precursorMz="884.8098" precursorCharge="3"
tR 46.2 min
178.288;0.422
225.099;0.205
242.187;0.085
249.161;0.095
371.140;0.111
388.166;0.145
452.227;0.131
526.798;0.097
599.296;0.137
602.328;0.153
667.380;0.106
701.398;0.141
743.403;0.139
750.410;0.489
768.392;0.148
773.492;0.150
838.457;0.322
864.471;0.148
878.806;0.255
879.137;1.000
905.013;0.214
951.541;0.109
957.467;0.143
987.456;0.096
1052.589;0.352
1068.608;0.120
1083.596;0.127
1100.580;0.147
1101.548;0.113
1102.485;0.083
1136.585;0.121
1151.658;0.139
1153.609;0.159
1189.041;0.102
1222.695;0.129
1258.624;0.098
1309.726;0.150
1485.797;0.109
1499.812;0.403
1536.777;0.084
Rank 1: no reliable match
Precursor neutral mass: 2651.408 Da

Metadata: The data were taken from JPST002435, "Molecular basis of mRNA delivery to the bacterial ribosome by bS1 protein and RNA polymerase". Taxonomy: Escherichia coli. Sample details: fraction: peptide SEC fraction 8. The sample was digested using trypsin. MS2 spectra: HCD, acquired on Orbitrap Fusion Lumos.